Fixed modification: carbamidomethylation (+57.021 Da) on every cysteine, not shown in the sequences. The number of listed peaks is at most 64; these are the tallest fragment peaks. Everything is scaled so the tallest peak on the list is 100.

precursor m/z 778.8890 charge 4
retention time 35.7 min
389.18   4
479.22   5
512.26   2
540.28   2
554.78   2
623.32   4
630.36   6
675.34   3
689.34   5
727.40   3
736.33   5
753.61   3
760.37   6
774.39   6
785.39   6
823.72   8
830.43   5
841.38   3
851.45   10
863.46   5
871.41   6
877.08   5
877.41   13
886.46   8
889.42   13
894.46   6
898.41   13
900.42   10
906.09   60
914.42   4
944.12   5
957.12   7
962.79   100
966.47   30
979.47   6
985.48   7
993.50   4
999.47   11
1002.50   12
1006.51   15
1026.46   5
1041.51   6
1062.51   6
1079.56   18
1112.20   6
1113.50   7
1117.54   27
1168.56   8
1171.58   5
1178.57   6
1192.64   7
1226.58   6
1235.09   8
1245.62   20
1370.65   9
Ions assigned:
mz,ion
689.34,y6+
760.37,y7+
889.42,y8+
1002.50,y9+
1117.54,y10+
1245.62,y11+
623.32,y11++
894.46,y15++
1006.51,y17++
785.39,y20+++
1235.09,y21++
823.72,y21+++
877.08,y22+++
906.09,y23+++
962.79,y25+++
871.41,y8-H2O+
985.48,y9-NH3+
1226.58,y21-NH3++
1168.56,b20-NH3++
774.39,precursor-H2O++++
877.41,y22+++ M+1
Candidate: LLGLSCDDVQSHKDWIKDIEAFNHGSK
Confidence: 99%
Could also be: n/a
Modified residues: only the fixed ones | Elemental formula: C136H210N38O44S | Precursor error: +5.9 ppm | Share of listed intensity explained: 59% | Bond coverage: 13 of 26 | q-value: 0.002 | Precursor neutral mass: 3111.527 Da

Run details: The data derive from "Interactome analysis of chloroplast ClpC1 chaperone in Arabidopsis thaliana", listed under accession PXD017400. The sample originates from Arabidopsis thaliana. Sample conditions: material: rosette leaf, StrepTactin affinity eluate. Protease used: trypsin. Acquisition was done on Q Exactive.